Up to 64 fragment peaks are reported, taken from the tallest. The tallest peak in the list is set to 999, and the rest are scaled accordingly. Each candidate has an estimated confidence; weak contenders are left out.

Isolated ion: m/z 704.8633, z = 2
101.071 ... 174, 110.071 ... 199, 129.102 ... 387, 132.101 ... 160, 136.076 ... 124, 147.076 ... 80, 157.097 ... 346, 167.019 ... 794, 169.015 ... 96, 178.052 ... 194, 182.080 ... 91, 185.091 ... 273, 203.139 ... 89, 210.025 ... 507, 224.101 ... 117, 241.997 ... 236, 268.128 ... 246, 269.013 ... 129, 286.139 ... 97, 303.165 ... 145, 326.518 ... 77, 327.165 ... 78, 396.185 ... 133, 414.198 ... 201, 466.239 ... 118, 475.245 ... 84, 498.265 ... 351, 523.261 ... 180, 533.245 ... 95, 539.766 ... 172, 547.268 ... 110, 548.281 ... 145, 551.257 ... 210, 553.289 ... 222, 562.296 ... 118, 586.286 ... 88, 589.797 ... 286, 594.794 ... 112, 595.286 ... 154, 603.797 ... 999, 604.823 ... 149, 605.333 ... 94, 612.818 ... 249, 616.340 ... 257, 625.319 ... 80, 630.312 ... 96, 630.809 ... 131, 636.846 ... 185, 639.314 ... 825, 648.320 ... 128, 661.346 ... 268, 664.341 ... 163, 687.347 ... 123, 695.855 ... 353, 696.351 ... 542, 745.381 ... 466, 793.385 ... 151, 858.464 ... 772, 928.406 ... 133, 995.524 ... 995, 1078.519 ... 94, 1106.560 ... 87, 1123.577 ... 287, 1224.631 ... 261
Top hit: SPTQHLEREQAL (99%)
Chemical formula: C59H97N19O21
Monoisotopic mass: 1407.7106 Da
Error: +1.0 ppm
Matched intensity: 71%
Backbone bonds with an ion: 11 of 11
From protein: CYFIP-related Rac1 interactor B (CYRIB, Q9NUQ9)
Protein positions: 117-128
Measured neutral mass: 1407.712 Da
Residues the ladder does not order: none
Assigned peaks: 101.071 is Imm-Q, 110.071 is Imm-H, 132.101 is y1, 157.097 is a2, 185.091 is b2, 203.139 is y2, 268.128 is b3-H2O, 286.139 is b3, 327.165 is internal PTQ, 396.185 is b4-H2O, 414.198 is b4, 466.239 is b8-H2O^2+, 475.245 is b8^2+, 498.265 is y8^2+, 523.261 is a5, 533.245 is b5-H2O, 539.766 is b9^2+, 551.257 is b5, 553.289 is y9-H2O^2+, 562.296 is y9^2+, 594.794 is b10-H2O^2+, 595.286 is b10-NH3^2+, 603.797 is b10^2+, 612.818 is y10^2+, 616.340 is y5, 630.312 is b11-H2O^2+, 630.809 is b11-H2O^2+ M+1, 639.314 is b11^2+, 661.346 is y11^2+, 664.341 is b6, 695.855 is precursor-H2O^2+, 696.351 is precursor-NH3^2+, 745.381 is y6, 793.385 is b7, 858.464 is y7, 995.524 is y8, 1078.519 is b9, 1106.560 is y9-NH3, 1123.577 is y9, 1224.631 is y10

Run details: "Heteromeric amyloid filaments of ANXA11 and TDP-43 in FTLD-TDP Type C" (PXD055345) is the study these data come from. Derived from Homo sapiens. The sample: material: prefrontal cortex, sarkosyl-insoluble filament extract; clinical group: FTLD-TDP type C; extract: sarkosyl-insoluble, chymotrypsin digest; fraction: 1. The protease here was chymotrypsin. Precursors were fragmented using HCD; instrument: Q Exactive Plus.